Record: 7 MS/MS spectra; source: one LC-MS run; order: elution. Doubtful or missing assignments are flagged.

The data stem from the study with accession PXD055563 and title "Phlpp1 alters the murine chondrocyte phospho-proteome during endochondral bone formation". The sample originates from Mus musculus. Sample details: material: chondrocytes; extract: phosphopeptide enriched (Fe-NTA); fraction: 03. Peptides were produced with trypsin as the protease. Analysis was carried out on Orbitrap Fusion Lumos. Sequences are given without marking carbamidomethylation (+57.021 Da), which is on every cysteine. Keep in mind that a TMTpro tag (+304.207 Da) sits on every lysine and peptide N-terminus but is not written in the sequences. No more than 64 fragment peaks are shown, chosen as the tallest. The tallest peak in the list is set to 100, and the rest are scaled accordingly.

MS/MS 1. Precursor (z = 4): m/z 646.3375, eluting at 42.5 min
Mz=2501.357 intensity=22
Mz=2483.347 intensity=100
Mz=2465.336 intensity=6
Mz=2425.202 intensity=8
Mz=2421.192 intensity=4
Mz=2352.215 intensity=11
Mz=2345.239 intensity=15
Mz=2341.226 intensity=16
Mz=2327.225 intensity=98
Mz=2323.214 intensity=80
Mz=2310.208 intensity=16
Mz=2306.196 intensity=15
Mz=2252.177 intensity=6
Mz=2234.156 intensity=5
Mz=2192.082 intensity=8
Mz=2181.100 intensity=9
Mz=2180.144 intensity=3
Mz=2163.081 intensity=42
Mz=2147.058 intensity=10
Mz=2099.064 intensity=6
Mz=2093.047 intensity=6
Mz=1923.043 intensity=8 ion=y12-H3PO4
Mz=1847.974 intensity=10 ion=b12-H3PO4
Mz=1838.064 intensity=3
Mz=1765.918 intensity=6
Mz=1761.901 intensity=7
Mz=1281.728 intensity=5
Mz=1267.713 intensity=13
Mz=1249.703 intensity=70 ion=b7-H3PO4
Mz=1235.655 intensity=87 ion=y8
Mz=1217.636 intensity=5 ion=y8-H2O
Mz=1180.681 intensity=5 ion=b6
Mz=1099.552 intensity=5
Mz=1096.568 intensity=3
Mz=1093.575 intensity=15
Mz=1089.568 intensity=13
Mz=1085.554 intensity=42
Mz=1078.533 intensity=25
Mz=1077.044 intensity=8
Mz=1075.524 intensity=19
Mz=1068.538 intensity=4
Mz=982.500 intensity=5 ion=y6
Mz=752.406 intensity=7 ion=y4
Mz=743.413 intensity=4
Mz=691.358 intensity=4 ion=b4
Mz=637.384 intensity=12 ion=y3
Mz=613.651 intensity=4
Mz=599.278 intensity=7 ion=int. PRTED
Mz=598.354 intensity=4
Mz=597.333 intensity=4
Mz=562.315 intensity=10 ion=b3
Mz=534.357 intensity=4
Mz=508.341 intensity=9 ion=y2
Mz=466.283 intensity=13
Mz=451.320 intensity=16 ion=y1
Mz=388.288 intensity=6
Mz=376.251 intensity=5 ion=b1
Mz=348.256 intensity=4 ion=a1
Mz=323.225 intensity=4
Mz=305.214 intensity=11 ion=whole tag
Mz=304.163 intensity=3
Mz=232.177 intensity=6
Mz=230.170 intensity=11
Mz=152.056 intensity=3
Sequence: AADEKGS(ph)PRTEDEGK [fairly confident]; AADEKGSPRT(ph)EDEGK [doubtful]
Chemical formula: C87[13C]21H180N23[15N]6O40P
Bond coverage: 10 of 14
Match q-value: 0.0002

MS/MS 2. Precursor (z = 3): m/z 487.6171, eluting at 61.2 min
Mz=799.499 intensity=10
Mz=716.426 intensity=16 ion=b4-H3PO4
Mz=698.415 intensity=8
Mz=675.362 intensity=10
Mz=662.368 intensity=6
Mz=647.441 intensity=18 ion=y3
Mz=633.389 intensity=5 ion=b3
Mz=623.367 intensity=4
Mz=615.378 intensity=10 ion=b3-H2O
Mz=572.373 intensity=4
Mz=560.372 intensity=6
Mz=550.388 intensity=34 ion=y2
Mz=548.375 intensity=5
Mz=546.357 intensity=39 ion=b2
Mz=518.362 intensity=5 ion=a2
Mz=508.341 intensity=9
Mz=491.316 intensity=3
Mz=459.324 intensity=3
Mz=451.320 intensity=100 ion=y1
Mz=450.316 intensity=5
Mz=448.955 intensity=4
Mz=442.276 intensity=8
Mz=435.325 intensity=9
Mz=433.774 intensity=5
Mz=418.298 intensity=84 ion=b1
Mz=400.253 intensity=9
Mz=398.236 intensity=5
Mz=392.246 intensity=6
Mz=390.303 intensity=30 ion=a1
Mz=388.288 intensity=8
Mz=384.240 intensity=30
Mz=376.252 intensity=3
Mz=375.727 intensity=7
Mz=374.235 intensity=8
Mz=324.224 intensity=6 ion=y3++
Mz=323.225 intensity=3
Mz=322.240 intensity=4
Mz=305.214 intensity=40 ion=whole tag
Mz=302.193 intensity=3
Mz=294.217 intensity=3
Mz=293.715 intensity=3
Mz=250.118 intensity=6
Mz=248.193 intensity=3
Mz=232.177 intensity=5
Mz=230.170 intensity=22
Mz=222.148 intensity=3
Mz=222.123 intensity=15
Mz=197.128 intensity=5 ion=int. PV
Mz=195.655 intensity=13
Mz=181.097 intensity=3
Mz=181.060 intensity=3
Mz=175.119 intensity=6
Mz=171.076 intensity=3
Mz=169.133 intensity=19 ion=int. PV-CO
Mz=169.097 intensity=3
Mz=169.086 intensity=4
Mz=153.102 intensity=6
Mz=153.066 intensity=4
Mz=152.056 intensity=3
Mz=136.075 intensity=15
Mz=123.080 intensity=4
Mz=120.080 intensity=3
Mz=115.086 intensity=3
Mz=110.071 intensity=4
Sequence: IQST(ph)PVK [confident]
Chemical formula: C50[13C]14H112N11[15N]4O20P
Bond coverage: 6 of 6
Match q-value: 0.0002

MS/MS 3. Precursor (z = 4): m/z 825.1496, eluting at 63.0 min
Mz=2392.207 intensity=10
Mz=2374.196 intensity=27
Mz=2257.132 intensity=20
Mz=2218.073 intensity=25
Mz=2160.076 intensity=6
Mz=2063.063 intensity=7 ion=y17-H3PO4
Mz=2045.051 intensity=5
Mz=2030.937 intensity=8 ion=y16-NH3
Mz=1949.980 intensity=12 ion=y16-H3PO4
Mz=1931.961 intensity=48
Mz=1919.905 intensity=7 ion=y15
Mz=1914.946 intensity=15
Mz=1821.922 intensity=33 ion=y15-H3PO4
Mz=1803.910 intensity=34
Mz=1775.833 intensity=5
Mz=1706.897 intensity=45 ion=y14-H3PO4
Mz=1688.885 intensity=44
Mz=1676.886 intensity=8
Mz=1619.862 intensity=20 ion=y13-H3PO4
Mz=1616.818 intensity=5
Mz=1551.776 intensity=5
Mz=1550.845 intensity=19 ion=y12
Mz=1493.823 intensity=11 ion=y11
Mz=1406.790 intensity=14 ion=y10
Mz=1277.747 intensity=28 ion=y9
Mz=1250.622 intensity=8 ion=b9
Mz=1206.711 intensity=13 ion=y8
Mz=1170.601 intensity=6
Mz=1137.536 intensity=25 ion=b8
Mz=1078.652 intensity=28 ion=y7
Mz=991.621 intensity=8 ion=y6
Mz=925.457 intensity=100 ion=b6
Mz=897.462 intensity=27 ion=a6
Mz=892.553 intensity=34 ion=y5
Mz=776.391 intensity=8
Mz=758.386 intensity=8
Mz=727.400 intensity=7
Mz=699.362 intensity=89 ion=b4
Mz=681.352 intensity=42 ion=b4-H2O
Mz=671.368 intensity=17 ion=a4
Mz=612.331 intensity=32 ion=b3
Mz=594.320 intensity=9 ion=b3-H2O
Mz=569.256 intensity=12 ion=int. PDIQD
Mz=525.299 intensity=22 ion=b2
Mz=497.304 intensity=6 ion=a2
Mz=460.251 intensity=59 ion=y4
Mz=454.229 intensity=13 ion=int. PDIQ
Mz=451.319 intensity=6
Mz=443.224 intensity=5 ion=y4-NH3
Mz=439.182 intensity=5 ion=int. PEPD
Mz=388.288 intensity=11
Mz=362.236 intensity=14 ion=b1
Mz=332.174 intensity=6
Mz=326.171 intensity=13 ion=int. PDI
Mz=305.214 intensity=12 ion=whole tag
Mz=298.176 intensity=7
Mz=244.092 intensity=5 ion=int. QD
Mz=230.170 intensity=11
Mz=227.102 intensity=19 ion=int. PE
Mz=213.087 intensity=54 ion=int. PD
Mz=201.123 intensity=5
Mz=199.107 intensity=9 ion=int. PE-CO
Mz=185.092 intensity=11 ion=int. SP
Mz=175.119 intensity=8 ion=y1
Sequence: GYSSPEPDIQDSS(ph)GSEAQSVKPSTR [fairly confident]; GYSSPEPDIQDS(ph)SGSEAQSVKPSTR [doubtful]
Chemical formula: C123[13C]14H220N33[15N]4O54P
Bond coverage: 18 of 24

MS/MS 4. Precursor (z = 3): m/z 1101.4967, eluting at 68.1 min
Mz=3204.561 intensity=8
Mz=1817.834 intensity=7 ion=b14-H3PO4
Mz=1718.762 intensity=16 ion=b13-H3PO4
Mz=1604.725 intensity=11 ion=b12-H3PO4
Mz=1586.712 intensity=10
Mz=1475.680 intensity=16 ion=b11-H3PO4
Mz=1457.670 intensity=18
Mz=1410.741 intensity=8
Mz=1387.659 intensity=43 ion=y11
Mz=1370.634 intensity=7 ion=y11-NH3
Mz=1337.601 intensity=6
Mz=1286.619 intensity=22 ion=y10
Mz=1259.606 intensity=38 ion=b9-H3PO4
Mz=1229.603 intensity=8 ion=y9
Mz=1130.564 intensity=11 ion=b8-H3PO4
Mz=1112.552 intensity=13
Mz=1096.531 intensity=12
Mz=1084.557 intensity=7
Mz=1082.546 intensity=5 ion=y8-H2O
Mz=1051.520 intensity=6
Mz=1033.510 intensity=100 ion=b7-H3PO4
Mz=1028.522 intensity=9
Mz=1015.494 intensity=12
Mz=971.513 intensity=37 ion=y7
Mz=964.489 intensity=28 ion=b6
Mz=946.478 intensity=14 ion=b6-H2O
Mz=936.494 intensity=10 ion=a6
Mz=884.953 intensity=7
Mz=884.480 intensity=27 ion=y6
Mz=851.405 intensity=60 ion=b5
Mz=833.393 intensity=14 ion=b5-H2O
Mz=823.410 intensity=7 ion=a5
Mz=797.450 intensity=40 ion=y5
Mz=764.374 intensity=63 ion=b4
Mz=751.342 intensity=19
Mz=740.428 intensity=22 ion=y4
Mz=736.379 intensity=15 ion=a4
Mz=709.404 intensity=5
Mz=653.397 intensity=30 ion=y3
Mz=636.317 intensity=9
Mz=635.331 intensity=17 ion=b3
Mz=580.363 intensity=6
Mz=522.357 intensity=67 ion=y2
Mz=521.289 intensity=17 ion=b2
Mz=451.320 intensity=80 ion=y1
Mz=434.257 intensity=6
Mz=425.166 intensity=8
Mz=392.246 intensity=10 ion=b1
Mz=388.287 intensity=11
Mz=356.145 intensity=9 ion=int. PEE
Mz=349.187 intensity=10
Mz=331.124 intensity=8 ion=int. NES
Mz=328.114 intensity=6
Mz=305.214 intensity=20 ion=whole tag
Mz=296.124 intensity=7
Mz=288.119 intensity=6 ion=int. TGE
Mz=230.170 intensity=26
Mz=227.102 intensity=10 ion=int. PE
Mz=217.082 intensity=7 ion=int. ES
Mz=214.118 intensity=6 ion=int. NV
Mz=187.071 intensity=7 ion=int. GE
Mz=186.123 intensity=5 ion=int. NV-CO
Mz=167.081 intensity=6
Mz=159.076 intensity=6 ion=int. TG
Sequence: SENESLS(ph)PEESENVTGEESSGSMAK [leaning]; SENESLSPEES(ph)ENVTGEESSGSMAK [doubtful]

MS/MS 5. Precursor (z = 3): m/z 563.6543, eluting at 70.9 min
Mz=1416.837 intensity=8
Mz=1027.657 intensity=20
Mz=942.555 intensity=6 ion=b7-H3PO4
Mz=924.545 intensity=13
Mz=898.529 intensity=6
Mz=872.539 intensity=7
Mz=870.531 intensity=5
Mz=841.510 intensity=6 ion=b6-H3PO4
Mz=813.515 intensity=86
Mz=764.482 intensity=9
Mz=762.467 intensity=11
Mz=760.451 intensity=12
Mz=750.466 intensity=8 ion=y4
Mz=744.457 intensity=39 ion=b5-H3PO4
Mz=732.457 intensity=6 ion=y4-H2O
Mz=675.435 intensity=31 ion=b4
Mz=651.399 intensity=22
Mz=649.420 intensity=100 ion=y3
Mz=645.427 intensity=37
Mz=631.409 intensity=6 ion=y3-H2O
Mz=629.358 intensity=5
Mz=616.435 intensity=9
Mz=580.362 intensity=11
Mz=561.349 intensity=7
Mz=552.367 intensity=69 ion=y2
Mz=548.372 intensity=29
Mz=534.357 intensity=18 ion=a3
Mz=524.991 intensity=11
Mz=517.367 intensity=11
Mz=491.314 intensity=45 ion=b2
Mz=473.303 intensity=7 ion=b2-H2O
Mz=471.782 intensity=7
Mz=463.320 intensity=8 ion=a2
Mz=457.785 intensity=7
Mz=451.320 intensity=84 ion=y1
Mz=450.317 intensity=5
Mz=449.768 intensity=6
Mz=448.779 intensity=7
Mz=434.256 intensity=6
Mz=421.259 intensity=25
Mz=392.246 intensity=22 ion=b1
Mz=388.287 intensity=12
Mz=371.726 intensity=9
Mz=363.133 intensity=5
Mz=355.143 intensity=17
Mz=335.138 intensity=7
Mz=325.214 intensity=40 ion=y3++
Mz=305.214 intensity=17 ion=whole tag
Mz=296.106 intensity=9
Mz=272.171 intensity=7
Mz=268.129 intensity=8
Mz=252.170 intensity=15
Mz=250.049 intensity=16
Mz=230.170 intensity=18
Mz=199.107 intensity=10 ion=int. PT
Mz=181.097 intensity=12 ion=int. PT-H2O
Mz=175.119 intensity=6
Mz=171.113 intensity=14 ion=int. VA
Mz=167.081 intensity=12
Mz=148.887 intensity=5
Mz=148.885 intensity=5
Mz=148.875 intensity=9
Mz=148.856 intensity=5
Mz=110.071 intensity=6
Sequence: SVALS(ph)PTPTK [confident]
Chemical formula: C60[13C]14H128N13[15N]4O24P
Bond coverage: 7 of 9
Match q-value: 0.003

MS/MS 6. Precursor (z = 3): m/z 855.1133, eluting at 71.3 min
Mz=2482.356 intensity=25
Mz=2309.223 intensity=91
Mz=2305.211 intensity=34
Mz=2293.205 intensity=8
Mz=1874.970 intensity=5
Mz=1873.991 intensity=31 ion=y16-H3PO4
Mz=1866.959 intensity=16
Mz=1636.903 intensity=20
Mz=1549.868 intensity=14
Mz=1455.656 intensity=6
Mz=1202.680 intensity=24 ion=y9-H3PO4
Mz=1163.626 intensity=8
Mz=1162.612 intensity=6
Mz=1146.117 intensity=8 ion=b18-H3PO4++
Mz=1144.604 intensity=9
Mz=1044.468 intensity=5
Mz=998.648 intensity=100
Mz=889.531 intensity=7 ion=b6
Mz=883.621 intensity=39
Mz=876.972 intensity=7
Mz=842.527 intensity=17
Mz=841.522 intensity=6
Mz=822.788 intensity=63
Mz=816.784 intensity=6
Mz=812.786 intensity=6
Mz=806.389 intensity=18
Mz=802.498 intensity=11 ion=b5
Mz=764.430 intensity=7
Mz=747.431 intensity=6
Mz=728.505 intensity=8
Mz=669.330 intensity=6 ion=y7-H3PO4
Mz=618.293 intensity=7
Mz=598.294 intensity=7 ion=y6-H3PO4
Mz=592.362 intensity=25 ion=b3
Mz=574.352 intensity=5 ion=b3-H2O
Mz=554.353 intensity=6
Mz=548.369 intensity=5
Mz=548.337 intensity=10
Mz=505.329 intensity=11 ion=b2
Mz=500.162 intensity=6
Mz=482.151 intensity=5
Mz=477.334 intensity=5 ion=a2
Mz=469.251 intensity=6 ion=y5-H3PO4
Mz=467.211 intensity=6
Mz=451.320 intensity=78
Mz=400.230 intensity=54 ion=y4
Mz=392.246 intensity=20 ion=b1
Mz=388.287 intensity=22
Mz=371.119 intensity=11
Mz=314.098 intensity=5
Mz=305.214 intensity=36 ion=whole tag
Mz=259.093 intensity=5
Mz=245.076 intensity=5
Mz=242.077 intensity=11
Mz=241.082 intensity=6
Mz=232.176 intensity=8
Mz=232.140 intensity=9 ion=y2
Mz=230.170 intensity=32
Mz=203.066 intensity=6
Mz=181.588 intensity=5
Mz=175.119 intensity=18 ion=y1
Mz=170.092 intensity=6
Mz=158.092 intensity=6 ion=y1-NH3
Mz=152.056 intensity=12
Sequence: SLSPLSGTTDTKAES(ph)PAGR [confident]
Chemical formula: C93[13C]14H182N25[15N]4O40P
Bond coverage: 8 of 18
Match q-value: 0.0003

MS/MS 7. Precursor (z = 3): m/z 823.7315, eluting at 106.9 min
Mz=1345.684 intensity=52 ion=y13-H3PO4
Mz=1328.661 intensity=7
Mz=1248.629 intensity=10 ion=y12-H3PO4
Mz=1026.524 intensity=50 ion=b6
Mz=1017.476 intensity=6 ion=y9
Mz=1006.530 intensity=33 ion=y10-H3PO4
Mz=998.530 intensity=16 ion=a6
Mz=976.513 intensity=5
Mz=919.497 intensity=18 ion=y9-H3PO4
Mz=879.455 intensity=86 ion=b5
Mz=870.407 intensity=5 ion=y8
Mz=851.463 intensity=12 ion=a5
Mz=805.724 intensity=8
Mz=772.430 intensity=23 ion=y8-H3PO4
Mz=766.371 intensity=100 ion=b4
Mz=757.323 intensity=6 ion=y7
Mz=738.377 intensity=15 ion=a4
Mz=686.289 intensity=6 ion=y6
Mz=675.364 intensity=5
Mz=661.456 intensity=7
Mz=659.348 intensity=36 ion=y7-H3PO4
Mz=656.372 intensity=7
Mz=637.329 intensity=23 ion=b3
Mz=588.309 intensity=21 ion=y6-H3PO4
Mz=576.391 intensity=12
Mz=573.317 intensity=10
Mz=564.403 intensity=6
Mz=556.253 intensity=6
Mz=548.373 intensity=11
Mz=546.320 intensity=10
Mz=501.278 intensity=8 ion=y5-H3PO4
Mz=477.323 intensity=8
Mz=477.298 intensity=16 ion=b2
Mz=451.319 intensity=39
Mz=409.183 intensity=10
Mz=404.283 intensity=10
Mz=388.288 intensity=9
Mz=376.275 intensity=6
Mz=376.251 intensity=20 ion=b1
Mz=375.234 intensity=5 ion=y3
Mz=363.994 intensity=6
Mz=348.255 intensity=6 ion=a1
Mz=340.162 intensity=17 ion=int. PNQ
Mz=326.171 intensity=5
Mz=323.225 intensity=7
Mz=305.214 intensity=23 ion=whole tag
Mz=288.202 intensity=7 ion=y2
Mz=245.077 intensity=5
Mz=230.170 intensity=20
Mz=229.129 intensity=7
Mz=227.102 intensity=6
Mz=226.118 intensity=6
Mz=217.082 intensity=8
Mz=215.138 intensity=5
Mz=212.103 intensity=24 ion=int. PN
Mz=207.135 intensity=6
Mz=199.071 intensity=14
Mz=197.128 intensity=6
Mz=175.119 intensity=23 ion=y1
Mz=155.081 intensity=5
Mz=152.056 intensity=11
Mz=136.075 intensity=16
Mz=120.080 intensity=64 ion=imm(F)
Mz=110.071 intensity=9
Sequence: ATCELFPNQSFLASGS(ph)SIR [fairly confident]; ATCELFPNQSFLASGSS(ph)IR [doubtful]; ATCELFPNQSFLAS(ph)GSSIR [doubtful]
Chemical formula: C98[13C]7H167N26[15N]2O36PS
Bond coverage: 13 of 18